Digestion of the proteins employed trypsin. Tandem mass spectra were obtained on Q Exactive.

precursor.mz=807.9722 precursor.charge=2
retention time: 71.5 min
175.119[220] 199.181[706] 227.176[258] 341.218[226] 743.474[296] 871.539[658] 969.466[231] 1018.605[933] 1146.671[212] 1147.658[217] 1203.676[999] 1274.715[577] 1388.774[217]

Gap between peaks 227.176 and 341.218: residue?
The distance between the peaks is 114.042, which fits the residue mass of asparagine (N), 114.043.

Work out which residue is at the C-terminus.
Arginine, written R.

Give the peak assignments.
y11: 1203.676
y9: 1018.605
a2: 199.181
y8: 871.539
y12: 1274.715
y7: 743.474
b2: 227.176
b3: 341.218
y1: 175.119
y13: 1388.774
y10: 1146.671

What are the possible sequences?
  ILNAGQFQTVLAAIR (99%)

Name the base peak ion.
m/z 1203.676 represents y11, namely the last 11 residues (GQFQTVLAAIR), charge 1+.

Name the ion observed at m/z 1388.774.
The peak at m/z 1388.774 comes from y13, that is, the last 13 residues (NAGQFQTVLAAIR), charge 1+.

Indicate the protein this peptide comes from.
Coproporphyrinogen-III oxidase (hemN-1, Q57E87), residues 112 to 126.